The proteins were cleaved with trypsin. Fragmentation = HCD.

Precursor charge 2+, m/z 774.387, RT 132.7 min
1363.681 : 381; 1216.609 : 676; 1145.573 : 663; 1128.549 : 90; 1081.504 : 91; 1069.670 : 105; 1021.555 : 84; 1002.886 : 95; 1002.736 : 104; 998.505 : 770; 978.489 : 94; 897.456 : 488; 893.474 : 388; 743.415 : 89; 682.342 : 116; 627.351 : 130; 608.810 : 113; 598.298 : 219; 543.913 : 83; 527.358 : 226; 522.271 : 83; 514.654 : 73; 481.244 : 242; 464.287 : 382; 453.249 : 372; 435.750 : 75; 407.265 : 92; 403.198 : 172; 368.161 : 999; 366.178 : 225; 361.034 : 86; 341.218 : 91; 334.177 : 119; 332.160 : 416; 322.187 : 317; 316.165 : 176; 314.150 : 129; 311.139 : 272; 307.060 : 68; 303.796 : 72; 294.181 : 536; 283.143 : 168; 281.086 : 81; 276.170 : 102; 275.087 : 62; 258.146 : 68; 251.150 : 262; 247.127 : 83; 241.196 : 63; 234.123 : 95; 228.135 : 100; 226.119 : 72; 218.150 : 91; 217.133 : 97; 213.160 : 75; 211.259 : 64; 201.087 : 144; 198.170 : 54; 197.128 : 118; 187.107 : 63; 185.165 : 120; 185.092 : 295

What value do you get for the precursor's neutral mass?
1546.759 Da, the result of (m/z minus 1.00728) times 2.

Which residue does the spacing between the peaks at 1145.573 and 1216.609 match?
Subtraction gives 71.036, which matches the residue mass of alanine (A) (71.037).

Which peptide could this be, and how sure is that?
SPFAFTGNKFEFR
P(correct): 99%

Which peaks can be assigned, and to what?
[(322.187, "y2"), (598.298, "y4"), (897.456, "y7"), (998.505, "y8"), (1145.573, "y9"), (1216.609, "y10"), (608.810, "y10++"), (1363.681, "y11"), (682.342, "y11++"), (185.092, "b2"), (332.160, "b3"), (403.198, "b4"), (1128.549, "y9-NH3"), (314.150, "b3-H2O"), (316.165, "internal PFA")]

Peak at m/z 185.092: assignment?
At m/z 185.092: b2, corresponding to the first 2 residues (SP), charge 1+.

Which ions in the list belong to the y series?
y2, y4, y7, y8, y9, y10 and y11.

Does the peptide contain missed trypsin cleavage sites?
1 in total, after K9.